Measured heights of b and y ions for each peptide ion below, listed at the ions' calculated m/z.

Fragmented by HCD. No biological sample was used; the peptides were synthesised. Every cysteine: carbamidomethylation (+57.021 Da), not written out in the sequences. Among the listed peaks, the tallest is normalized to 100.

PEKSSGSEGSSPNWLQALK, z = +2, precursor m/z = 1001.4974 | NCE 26
888.450, 100 <y17^2>
871.903, 33 <b17^2>
969.552, 33 <y8>
1200.637, 33 <y11>

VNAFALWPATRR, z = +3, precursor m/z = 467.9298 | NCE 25
594.835, 100 <y10^2>
651.857, 75 <y11^2>
485.783, 58 <y8^2>
559.317, 43 <y9^2>
214.119, 20 <b2>
450.264, 14 <y7^2>
285.156, 7 <b3>
393.722, 7 <y6^2>
600.358, 5 <y5>
300.682, 4 <y5^2>
175.119, 2 <y1>

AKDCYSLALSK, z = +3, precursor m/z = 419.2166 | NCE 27
418.266, 100 <y4>
234.145, 61 <y2>
531.350, 44 <y5>
347.229, 41 <y3>
618.382, 31 <y6>
475.197, 20 <b4>
725.292, 19 <b6>
147.113, 16 <y1>
363.150, 10 <b6^2>
638.260, 10 <b5>
200.139, 5 <b2>
592.803, 5 <y10^2>
838.376, 5 <b7>
209.637, 4 <y4^2>
266.179, 4 <y5^2>
315.166, 4 <b3>
781.445, 2 <y7>
238.102, 1 <b4^2>
309.695, 1 <y6^2>
319.634, 1 <b5^2>
419.692, 1 <b7^2>
909.413, 1 <b8>

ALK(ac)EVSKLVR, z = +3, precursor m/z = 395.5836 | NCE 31
500.811, 100 <y8^2>
701.467, 62 <y6>
602.398, 57 <y5>
830.509, 53 <y7>
387.271, 34 <y3>
175.119, 21 <y1>
557.353, 18 <y9^2>
515.366, 16 <y4>
274.187, 15 <y2>
185.128, 10 <b2>
415.758, 9 <y7^2>
351.237, 7 <y6^2>
301.703, 6 <y5^2>
355.234, 5 <b3>
484.277, 3 <b4>
258.187, 2 <y4^2>
1000.615, 2 <y8>

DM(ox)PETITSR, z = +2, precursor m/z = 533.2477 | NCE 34
803.426, 100 <y7>
402.217, 37 <y7^2>
577.330, 27 <y5>
263.070, 26 <b2>
706.373, 10 <y6>
363.199, 7 <y3>
476.283, 6 <y4>
175.119, 4 <y1>
262.151, 2 <y2>

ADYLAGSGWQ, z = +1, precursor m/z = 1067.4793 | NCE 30
350.135, 100 <b3>
147.076, 54 <y1>
333.156, 43 <y2>
463.219, 38 <b4>
534.231, 37 <y5>
605.268, 29 <y6>
477.209, 17 <y4>
735.331, 13 <b8>
591.277, 11 <b6>
390.177, 10 <y3>

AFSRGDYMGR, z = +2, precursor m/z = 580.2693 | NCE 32
526.244, 100 <y4>
634.294, 97 <b6>
175.119, 39 <y1>
698.293, 39 <y6>
985.420, 31 <b9>
928.398, 26 <b8>
219.113, 23 <b2>
797.358, 22 <b7>
232.140, 13 <y2>
471.217, 11 <y8^2>
462.246, 10 <b4>
363.181, 8 <y3>
641.271, 5 <y5>
306.145, 4 <b3>
427.701, 4 <y7^2>

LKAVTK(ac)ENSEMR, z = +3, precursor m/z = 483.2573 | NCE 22
636.277, 100 <y5>
522.234, 84 <y4>
518.740, 72 <y8^2>
765.320, 63 <y6>
406.747, 38 <b7^2>
412.292, 36 <b4>
342.226, 34 <b6^2>
306.159, 33 <y2>
435.202, 32 <y3>
683.445, 29 <b6>
242.186, 28 <b2>
468.216, 28 <y7^2>
463.769, 27 <b8^2>
603.793, 21 <y10^2>
513.340, 20 <b5>
667.840, 20 <y11^2>
812.488, 19 <b7>
507.285, 14 <b9^2>
318.642, 11 <y5^2>
175.119, 10 <y1>
261.621, 7 <y4^2>
313.223, 6 <b3>
383.163, 4 <y6^2>
926.531, 3 <b8>
935.425, 3 <y7>
568.274, 2 <y9^2>
571.806, 2 <b10^2>
1036.473, 2 <y8>

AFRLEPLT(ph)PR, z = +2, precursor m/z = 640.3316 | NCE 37
272.172, 100 <y2>
617.341, 28 <b5>
175.119, 21 <y1>
375.214, 9 <b3>
219.113, 5 <b2>
827.477, 5 <b7>
488.298, 2 <b4>

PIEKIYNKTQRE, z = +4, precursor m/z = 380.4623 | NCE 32
533.268, 100 <y4>
469.738, 47 <y7^2>
661.363, 40 <y5>
432.220, 39 <y3>
388.206, 36 <y6^2>
590.328, 36 <y9^2>
775.406, 36 <y6>
938.469, 28 <y7>
211.144, 26 <b2>
654.849, 24 <y10^2>
340.187, 22 <b3>
331.185, 15 <y5^2>
526.280, 15 <y8^2>
304.162, 13 <y2>
468.282, 11 <b4>
148.060, 10 <y1>
1051.553, 8 <y8>
474.596, 6 <y11^3>
291.186, 3 <b5^2>